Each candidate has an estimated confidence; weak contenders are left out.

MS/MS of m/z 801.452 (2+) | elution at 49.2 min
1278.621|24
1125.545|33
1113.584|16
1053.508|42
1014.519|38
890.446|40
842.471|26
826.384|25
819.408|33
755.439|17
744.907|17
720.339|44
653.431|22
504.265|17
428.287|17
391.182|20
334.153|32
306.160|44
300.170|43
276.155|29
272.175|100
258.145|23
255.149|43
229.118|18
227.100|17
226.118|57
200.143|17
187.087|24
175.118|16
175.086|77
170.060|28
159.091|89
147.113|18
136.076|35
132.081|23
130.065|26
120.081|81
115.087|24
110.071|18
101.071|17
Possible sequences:
1) LPEFSFEVPKPAIK [probable]
Modified residues: none
Molecular formula: C78H120N16O20
Monoisotopic mass: 1600.8865 Da
Explained intensity: 12%
Fragment annotation: 120.081: imm. F, 147.113: y1, 428.287: y4, 653.431: y6, 744.907: y13^2
Another precursor seems to contribute: FWEVIC(cam)DEHGIDHTGQYVGDSPLQLER [z=4] - 175.118: y1, 334.153: b2, 755.439: y6, 842.471: y7, 1014.519: y9, 1113.584: y10

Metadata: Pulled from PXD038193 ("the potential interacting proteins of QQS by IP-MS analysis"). Organism: Arabidopsis thaliana. The sample: material: anthers; time: flower stage 12-15; genotype: wild type; extract: anti-FLAG immunoprecipitation. The enzyme used for digestion was trypsin. Instrument: LTQ, HCD.